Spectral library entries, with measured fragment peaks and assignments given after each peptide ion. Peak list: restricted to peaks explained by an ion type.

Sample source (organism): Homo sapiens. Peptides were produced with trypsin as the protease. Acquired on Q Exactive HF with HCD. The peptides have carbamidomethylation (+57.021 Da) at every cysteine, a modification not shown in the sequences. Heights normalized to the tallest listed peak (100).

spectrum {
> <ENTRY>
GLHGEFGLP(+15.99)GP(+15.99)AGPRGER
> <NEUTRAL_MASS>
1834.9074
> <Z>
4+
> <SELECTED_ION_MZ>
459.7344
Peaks
> 120.081 <8> <imm F>
> 143.081 <7> <internal P(+15.99)G-CO>
> 143.118 <1> <a2>
> 171.076 <7> <internal P(+15.99)G>
> 175.120 <8> <y1>
> 285.820 <4> <y8³⁺>
> 290.159 <1> <b3-H2O>
> 308.171 <2> <b3>
> 336.182 <2> <y6²⁺>
> 342.509 <25> <y10³⁺>
> 365.191 <1> <b4>
> 371.701 <1> <y7²⁺>
> 419.712 <6> <y8-NH3²⁺>
> 428.225 <22> <y8²⁺>
> 456.737 <25> <y9²⁺>
> 494.236 <3> <b5>
> 504.252 <2> <y10-H2O²⁺>
> 504.748 <6> <y10-NH3²⁺>
> 513.260 <100> <y10²⁺>
> 597.311 <1> <y5-NH3>
> 613.307 <1> <a6>
> 641.302 <2> <b6>
> 654.332 <4> <y6-NH3>
> 680.306 <4> <b7-H2O>
> 698.325 <31> <b7>
> 811.407 <5> <b8>
> 838.416 <2> <y8-NH3>
> 895.434 <2> <y9-NH3>
}
Probability: 90%